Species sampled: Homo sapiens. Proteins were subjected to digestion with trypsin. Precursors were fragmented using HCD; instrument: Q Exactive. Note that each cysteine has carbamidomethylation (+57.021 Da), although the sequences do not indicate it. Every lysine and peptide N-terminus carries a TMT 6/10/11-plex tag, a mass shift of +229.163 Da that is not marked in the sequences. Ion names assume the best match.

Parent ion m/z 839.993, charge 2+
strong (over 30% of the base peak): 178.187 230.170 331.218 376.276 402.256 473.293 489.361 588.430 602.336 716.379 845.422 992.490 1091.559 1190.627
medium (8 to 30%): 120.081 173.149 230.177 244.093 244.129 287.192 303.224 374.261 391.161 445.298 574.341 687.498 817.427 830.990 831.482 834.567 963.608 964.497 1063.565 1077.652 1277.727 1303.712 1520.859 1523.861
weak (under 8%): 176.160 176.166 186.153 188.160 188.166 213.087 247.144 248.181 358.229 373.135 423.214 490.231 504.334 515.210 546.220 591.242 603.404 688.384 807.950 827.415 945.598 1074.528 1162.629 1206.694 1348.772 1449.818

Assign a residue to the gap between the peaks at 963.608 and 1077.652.
Between the peaks lies a gap of 114.044, matching asparagine (N), for which the residue mass is 114.043.

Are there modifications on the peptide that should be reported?
No, none.

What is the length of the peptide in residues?
11 amino acid residues.

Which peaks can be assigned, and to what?
230.17 -> cleaved tag, 845.42 -> b6, 992.49 -> b7, 489.36 -> y2, 376.28 -> y1, 1091.56 -> b8, 588.43 -> y3, 402.26 -> b2, 602.34 -> b4, 473.29 -> b3, 331.22 -> b1, 716.38 -> b5, 1190.63 -> b9, 687.50 -> y4, 834.57 -> y5, 817.43 -> a6, 120.08 -> F immonium, 964.50 -> a7, 1063.57 -> a8, 1077.65 -> y7, 445.30 -> a3, 574.34 -> a4, 303.22 -> a1, 830.99 -> prec-H2O²⁺, 391.16 -> int. NEF, 244.09 -> int. EN, 374.26 -> a2, 1277.73 -> y9, 963.61 -> y6, 1303.71 -> b10, 831.48 -> prec-NH3²⁺, 1348.77 -> y10, 1206.69 -> y8, 490.23 -> int. NEFV, 688.38 -> a5, 373.14 -> int. ENE, 247.14 -> int. FV, 827.42 -> b6-H2O, 1074.53 -> b8-NH3, 1162.63 -> a9, 945.60 -> y6-H2O

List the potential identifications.
TAAENEFVVLK
Certainty: 99%